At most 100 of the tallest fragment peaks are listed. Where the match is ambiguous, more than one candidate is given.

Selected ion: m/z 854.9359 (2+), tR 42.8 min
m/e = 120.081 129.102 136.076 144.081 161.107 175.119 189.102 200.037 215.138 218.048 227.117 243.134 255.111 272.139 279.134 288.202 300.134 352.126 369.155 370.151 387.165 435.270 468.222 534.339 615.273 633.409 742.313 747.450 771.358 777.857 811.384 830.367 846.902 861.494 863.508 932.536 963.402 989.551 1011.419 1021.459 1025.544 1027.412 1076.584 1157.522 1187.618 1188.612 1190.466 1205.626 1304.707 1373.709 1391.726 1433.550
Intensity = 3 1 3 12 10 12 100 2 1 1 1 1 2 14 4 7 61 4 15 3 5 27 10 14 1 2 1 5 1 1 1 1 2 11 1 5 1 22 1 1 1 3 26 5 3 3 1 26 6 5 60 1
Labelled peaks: 300.134 -> b2-H2O, 1391.726 -> y13, 435.270 -> y3, 1076.584 -> y10, 1205.626 -> y11, 989.551 -> y9, 534.339 -> y4, 175.119 -> y1, 861.494 -> y7, 288.202 -> y2, 932.536 -> y8, 387.165 -> b3-H2O, 1373.709 -> y13-H2O, 1157.522 -> b11-H2O, 747.450 -> y6, 120.081 -> imm F, 1188.612 -> y11-H2O isotope, 1187.618 -> y11-H2O, 633.409 -> y5, 615.273 -> b5-H2O, 830.367 -> b8-H2O
Proposed peptide: [Acetyl]-FQSVESGANNVVFIR
Estimated confidence: almost certain, 99%
PTMs: acetylation on the N-terminus; Molecular formula: C76H117N21O24; Calculated mass: 1707.8580 Da; Mass error: -0.5 ppm; Share of listed intensity explained: 59%; Taxon: Homo sapiens

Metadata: The sample comes from Homo sapiens. The proteins had been digested by trypsin. Fragmented using HCD.